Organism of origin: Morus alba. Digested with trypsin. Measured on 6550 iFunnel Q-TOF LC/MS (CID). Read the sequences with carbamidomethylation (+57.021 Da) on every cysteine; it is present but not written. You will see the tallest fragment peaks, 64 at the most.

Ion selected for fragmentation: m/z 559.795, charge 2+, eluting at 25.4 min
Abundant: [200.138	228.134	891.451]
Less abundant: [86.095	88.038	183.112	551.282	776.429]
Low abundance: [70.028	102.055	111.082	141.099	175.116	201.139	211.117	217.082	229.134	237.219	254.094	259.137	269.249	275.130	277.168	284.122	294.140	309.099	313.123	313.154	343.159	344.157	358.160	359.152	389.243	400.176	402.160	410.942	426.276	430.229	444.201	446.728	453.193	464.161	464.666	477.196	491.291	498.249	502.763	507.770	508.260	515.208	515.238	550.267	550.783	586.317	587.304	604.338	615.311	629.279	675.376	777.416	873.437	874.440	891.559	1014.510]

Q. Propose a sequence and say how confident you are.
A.
1. NIDTANTLTR: firm

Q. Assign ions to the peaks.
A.
| m/z | ion |
|---|---|
| 200.14 | a2 |
| 891.45 | y8 |
| 228.13 | b2 |
| 88.04 | Imm-D |
| 86.10 | Imm-L/I |
| 551.28 | precursor-NH3++ |
| 776.43 | y7 |
| 550.78 | precursor-H2O++ |
| 675.38 | y6 |
| 343.16 | b3 |
| 604.34 | y5 |
| 502.76 | y9++ |
| 587.30 | y5-NH3 |
| 175.12 | y1 |
| 444.20 | b4 |
| 629.28 | b6 |
| 874.44 | y8-NH3 |
| 402.16 | DTAN internal |
| 873.44 | y8-H2O |
| 389.24 | y3 |
| 515.24 | b5 |
| 259.14 | y2-NH3 |
| 586.32 | y5-H2O |

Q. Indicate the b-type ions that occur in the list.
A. b2, b3, b4, b5 and b6.